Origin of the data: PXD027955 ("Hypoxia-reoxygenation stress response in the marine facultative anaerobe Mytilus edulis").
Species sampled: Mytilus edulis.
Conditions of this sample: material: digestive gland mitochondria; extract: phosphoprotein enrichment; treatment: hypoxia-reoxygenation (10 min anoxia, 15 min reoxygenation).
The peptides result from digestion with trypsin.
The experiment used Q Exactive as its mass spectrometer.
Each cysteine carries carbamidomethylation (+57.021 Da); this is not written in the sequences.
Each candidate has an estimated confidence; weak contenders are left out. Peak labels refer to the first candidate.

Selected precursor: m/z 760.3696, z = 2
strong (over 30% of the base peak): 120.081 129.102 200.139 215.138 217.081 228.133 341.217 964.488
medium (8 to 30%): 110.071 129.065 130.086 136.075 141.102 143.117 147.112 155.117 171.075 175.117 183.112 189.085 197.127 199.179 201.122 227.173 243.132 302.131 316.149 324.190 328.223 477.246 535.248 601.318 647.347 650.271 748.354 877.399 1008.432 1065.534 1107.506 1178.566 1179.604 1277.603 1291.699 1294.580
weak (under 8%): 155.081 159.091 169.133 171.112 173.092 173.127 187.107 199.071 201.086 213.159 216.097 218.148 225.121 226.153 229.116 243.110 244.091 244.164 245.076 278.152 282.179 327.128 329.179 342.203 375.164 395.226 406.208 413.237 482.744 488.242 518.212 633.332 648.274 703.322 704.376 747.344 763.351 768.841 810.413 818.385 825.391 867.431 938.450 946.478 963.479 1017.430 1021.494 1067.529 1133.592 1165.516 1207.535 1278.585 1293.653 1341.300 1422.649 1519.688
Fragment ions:
  175.117 y1 +R
  535.248 y5
  650.271 y6 +D
  763.351 y7 +L
  877.399 y8 +N
  1008.432 y9 +M
  1107.506 y10 +V
  1178.566 y11 +A
  1277.603 y12 +V
  243.132 b2 +EL
  342.203 b3 +V
  413.237 b4 +A
  518.212 y5-NH3
  225.121 b2-H2O
  324.190 b3-H2O
  395.226 b4-H2O
  215.138 a2
Top hit: ELVAVMNLDGSSER - 0.90
Modifications: none
Chemical formula: C62H106N18O24S
Calculated mass: 1518.7348 Da
Explained intensity: 20%
Source protein: LRP5_6 (MEDL_45091, A0A8S3TL55)
Location: 710-723
Measured neutral mass: 1518.725 Da